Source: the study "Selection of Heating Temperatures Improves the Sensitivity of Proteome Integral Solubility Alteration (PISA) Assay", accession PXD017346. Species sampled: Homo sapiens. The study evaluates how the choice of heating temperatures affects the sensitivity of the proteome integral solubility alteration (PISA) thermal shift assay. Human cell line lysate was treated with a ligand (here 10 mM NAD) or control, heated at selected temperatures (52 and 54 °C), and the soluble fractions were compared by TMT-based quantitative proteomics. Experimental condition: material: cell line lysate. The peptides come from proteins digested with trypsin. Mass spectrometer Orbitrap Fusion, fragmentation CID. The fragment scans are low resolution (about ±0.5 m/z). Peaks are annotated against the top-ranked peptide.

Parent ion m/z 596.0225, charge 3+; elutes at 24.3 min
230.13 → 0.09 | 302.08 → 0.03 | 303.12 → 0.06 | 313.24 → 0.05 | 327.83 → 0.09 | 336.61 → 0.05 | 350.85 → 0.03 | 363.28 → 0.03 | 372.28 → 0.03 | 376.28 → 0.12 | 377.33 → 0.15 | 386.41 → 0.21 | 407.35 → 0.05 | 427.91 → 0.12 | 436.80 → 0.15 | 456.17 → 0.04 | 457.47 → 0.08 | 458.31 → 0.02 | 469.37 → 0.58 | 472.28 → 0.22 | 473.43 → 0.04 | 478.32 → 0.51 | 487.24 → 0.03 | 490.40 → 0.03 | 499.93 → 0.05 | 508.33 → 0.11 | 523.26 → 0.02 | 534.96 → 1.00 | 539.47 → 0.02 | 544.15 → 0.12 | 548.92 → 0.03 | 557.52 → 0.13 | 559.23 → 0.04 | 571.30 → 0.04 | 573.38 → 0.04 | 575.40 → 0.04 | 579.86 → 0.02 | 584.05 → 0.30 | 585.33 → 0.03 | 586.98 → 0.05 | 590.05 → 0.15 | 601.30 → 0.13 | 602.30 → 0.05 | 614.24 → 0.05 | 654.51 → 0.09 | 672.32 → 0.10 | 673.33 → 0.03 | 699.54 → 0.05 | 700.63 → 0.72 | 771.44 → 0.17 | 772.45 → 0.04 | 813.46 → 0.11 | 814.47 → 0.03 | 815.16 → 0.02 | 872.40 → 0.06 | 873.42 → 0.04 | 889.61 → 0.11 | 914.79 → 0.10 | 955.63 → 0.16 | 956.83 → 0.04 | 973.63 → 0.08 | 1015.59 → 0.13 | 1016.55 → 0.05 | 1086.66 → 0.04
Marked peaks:
376.28,y1 +K(tmt)
490.40,y2 +N
601.30,y3 +E(-h2o)
700.63,y4 +V
813.46,y5 +L
407.35,y5^2
1015.59,y7 +TT
508.33,y7^2
571.30,b4
672.32,b5 +T
771.44,b6 +V
386.41,b6^2
872.40,b7 +T
436.80,b7^2
973.63,b8 +T
487.24,b8^2
1086.66,b9 +L
544.15,b9^2
472.28,y2-18
377.33,b6-18^2
427.91,b7-18^2
478.32,b8-18^2
534.96,b9-18^2
590.05,p-18^3
473.43,y2-18 M+1
602.30,y3 M+1
673.33,b5 M+1
772.45,b6 M+1
814.47,y5 M+1
873.42,b7 M+1
1016.55,y7 M+1
Ranking:
1) (tmt)-AGVNTVTTLVE(-h2o)NK(tmt), 85%
Modified residues: a TMT 6/10/11-plex tag on the N-terminus, dehydration on E11 and a TMT 6/10/11-plex tag on K13
Calculated mass: 1785.0402 Da
Precursor mass error: +3.1 ppm
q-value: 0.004
Source protein: Large ribosomal subunit protein eL8 (RPL7A, P62424)
Species: Homo sapiens
Stretches of unproven order: A1-N4